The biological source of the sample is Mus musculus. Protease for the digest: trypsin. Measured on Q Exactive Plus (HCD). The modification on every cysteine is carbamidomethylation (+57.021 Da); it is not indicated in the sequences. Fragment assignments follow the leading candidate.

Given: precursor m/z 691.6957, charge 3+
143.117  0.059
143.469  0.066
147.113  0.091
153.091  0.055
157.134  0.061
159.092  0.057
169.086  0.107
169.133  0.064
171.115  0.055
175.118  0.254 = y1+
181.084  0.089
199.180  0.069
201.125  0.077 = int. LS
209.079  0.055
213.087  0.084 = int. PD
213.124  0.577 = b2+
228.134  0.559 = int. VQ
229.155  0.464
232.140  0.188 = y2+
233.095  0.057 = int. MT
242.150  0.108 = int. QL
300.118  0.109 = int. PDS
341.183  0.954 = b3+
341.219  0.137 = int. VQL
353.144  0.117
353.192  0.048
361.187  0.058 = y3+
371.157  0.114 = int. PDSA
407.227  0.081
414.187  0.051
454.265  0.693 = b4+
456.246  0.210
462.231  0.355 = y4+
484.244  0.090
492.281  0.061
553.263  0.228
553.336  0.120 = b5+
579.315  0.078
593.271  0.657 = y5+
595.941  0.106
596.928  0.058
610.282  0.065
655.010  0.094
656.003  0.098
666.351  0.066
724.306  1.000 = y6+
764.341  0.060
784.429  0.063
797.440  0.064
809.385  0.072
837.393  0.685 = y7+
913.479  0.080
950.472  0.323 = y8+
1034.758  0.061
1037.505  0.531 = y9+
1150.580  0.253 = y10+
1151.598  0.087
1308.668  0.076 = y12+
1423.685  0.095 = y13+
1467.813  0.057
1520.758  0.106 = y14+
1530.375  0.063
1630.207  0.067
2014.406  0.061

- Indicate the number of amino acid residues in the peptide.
  A total of 19 residues.

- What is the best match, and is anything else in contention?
  (ac)-AVQLVPDSALSLLMMTEGR (confidence 99%)

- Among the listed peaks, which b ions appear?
  b2, b3, b4 and b5.